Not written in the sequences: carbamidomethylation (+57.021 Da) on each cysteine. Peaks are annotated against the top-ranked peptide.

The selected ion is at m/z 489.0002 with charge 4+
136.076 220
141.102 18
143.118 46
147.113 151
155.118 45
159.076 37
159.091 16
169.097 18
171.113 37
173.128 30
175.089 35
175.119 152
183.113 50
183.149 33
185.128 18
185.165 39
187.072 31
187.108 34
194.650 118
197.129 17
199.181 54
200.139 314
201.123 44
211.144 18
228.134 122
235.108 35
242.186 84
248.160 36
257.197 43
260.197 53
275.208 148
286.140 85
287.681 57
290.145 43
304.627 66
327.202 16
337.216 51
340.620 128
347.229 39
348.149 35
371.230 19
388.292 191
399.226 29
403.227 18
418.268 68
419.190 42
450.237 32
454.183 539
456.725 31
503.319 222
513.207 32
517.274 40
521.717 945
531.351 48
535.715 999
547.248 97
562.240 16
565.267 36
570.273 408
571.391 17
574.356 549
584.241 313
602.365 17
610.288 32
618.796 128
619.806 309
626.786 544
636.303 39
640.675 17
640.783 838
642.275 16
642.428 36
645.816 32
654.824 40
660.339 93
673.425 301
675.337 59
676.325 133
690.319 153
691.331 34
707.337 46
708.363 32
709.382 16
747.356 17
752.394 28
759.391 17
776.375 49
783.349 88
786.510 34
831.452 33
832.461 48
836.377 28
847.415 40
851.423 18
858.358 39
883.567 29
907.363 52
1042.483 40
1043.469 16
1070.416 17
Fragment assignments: {"immonium Y": 136.076, "y1+": 147.113, "y3++": 194.650, "GGL internal": 228.134, "y2-H2O+": 257.197, "y2+": 275.208, "VAD internal": 286.140, "y5++": 287.681, "y6++": 337.216, "y3+": 388.292, "LVAD internal": 399.226, "y4+": 503.319, "y5+": 574.356, "y6+": 673.425, "y7+": 786.510, "y8+": 883.567, "b9+": 907.363, "b10+": 1070.416}
Candidates, best first:
- NQGGLGDINYPLVADLKK and a calcium ion in place of two protons (+37.947 Da), position not fixed by the fragments (90%)
Neutral mass: 1951.972 Da

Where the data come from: Experimental condition: organism: Synechococcus; treatment: cyanophage infection. Peptides were generated by digestion with trypsin. Fragment spectra were generated by HCD and measured on Q Exactive.